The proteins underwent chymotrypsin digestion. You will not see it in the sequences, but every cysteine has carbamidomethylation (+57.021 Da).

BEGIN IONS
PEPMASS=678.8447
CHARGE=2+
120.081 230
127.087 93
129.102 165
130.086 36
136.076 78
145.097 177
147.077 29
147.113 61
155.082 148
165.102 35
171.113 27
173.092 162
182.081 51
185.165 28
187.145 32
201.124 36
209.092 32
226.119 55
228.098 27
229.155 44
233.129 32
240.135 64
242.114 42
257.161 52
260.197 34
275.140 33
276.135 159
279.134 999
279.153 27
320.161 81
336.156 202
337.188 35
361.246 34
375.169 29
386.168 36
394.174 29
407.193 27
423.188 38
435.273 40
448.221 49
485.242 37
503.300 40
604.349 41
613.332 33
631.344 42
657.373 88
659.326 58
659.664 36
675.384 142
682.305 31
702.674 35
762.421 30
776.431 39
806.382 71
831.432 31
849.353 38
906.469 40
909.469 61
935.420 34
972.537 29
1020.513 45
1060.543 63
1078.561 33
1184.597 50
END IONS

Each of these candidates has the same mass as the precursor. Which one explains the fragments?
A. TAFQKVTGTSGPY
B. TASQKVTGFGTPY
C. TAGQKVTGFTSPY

A, that is, TAFQKVTGTSGPY. The number of matched b and y ions is 13 for A, 5 for B and 5 for C.

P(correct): 99%
Fragment annotation: imm. F at 120.081, imm. Y at 136.076, a2 at 145.097, b2-H2O at 155.082, b2 at 173.092, y1 at 182.081, int(VT) at 201.124, int(SGP) at 242.114, int(QK) at 257.161, int(FQ) at 276.135, y2 at 279.134, b3 at 320.161, y3 at 336.156, y4 at 423.188, b4 at 448.221, int(FQKV) at 503.300, b6-H2O at 657.373, b6 at 675.384, y7 at 682.305, b7 at 776.431, y9 at 909.469, b11-H2O at 1060.543, b11 at 1078.561, y11 at 1184.597